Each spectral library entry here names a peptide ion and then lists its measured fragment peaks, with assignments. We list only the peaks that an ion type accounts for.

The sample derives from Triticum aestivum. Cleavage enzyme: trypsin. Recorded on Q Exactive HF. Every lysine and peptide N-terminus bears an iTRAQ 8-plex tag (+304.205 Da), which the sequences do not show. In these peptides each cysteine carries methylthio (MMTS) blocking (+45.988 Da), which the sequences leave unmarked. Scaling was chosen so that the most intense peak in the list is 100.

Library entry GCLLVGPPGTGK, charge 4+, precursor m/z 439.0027
127.09 : 67 = int GP-CO
155.08 : 46 = int GP
252.13 : 11 = int GPP
305.21 : 12 = tag ion
362.23 : 40 = b1
373.23 : 27 = y5-H2O++
382.23 : 16 = y5++
421.75 : 32 = y6-H2O++
430.76 : 29 = y6++
451.31 : 33 = y1
483.23 : 33 = a2
508.33 : 28 = y2
511.23 : 96 = b2
596.32 : 32 = a3
624.31 : 100 = b3
648.39 : 14 = y4-H2O
666.40 : 19 = y4
709.40 : 8 = a4
737.40 : 50 = b4
745.45 : 42 = y5-H2O
763.46 : 39 = y5
Confidence in the match: very strong, 99%

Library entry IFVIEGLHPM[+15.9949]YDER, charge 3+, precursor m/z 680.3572
110.07 : 100 = H immonium
136.07 : 12 = Y immonium
158.09 : 7 = y1-NH3
175.12 : 35 = y1
304.16 : 86 = y2
305.21 : 10 = tag ion
390.30 : 7 = a1
418.29 : 47 = b1
523.18 : 8 = int PM[+15.9949]YD
565.36 : 31 = b2
582.25 : 7 = y4
664.43 : 39 = b3
665.29 : 9 = y5-CH4SO
762.34 : 65 = y6-CH4SO
777.51 : 16 = b4
826.34 : 27 = y6
899.39 : 8 = y7-CH4SO
906.55 : 8 = b5
963.58 : 32 = b6
1069.50 : 8 = y9-CH4SO
1076.66 : 18 = b7
1198.55 : 8 = y10-CH4SO
Confidence in the match: very strong, 99%

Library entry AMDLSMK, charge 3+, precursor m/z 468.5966
104.05 : 27 = M immonium
201.12 : 7 = int LS
247.07 : 6 = int MD
305.21 : 13 = tag ion
376.25 : 46 = b1
451.31 : 83 = y1
507.29 : 14 = b2
582.35 : 20 = y2
622.31 : 100 = b3
669.39 : 18 = y3
735.40 : 12 = b4
804.42 : 15 = b5-H2O
822.43 : 7 = b5
Confidence in the match: very strong, 99%

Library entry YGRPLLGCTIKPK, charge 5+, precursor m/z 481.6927
274.69 : 72 = y2++
305.21 : 28 = tag ion
446.27 : 13 = b5++
451.31 : 100 = y1
490.84 : 17 = y3++
502.81 : 9 = b6++
531.32 : 33 = b7++
548.37 : 79 = y2
605.82 : 41 = b8++
619.69 : 22 = b11+++
647.34 : 30 = b9-H2O++
656.34 : 47 = b9++
Confidence in the match: very strong, 99%

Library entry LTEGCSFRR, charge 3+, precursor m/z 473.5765
102.05 : 29 = E immonium
112.09 : 26 = R-NH3 immonium
158.09 : 12 = y1-NH3
175.12 : 100 = y1
386.17 : 48 = y6++
390.30 : 13 = a1
418.29 : 80 = b1
461.26 : 13 = y3-NH3
501.22 : 15 = y8++
501.33 : 28 = b2-H2O
519.34 : 16 = b2
548.29 : 30 = y4-NH3
705.40 : 12 = b4
754.31 : 39 = y6-NH3
883.35 : 18 = y7-NH3
984.40 : 13 = y8-NH3
Confidence in the match: very strong, 99%

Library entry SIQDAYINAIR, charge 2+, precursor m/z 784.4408
136.08 : 57 = Y immonium
175.12 : 84 = y1
392.24 : 46 = b1
505.33 : 21 = b2
748.41 : 34 = b4
819.45 : 46 = b5
820.47 : 100 = y7
935.49 : 24 = y8
1063.55 : 51 = y9
1176.62 : 52 = y10
Confidence in the match: very strong, 99%